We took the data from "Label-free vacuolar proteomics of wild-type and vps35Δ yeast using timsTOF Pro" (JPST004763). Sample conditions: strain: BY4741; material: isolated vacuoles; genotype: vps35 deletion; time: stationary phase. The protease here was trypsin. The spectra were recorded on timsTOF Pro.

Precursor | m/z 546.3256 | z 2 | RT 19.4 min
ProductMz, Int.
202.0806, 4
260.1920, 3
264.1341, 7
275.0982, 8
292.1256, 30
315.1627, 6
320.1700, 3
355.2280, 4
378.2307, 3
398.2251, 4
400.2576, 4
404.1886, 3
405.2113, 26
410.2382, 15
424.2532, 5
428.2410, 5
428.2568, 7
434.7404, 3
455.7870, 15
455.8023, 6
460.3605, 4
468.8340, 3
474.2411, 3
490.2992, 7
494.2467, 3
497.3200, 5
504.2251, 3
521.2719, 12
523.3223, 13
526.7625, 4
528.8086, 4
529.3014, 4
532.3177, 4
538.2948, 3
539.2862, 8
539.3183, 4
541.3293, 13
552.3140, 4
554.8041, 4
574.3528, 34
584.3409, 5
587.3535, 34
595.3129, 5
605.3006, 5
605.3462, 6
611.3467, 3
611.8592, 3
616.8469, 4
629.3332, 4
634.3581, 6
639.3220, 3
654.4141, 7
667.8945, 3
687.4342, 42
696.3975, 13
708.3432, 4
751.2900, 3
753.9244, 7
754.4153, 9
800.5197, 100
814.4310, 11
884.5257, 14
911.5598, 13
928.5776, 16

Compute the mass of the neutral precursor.
The expression (m/z − 1.00728) × 2 evaluates to 1090.637 Da.

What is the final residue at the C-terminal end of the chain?
It is lysine (K).

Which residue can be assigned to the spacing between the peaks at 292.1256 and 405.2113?
Delta = 113.0857; match: leucine or isoleucine (L/I) (residue mass 113.0841).

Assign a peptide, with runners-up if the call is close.
YQLLNSIIK (99%)

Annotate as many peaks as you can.
260.1920 → y2
574.3528 → y5
687.4342 → y6
800.5197 → y7
928.5776 → y8
292.1256 → b2
405.2113 → b3
911.5598 → y8-17
455.7870 → y8-18^2
275.0982 → b2-17
264.1341 → a2
202.0806 → internal NS
315.1627 → internal LNS

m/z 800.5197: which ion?
The peak at m/z 800.5197 is the ion y7, which here means the last 7 residues (LLNSIIK), charge 1+.

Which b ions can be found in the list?
b2 and b3.

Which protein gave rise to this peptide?
Protein LST7 (LST7, P53237), residues 80 to 88.

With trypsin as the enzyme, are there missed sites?
No missed sites.